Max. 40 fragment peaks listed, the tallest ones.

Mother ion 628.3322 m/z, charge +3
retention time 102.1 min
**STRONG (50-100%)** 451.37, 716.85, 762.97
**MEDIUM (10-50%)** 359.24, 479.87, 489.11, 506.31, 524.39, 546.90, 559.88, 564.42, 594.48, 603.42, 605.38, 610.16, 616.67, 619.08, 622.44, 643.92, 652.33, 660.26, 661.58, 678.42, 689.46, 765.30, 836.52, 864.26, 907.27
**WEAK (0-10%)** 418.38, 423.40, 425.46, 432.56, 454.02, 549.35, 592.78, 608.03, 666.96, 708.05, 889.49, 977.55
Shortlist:
#1 [TMTpro]-NPFLSLAAC[Carbamidomethyl]VM[Oxidation]PSR (confidence 0.90)
Elemental formula: C76[13C]7H136N20[15N]2O23S2
Calculated mass: 1881.9766 Da
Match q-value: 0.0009
Source protein: Stalled ribosome sensor GCN1 (GCN1, Q92616)
Position in protein: 899-912
Precursor neutral mass: 1881.975 Da
Residues the ladder does not order: N1-L6, P12-R14
Ion assignments:
* 359.24 = y3
* 506.31 = y4
* 524.39 = b7++
* 559.88 = b8++
* 605.38 = y5
* 622.44 = precursor-H2O+++
* 689.46 = b10++
* 762.97 = b11++
* 765.30 = y6
* 836.52 = y7
* 907.27 = y8

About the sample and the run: Source species: Homo sapiens. Peptides were produced with trypsin as the protease. Instrument: Orbitrap Fusion Lumos; fragmentation: CID. Fragment masses are of low resolution, good to about 0.5 m/z.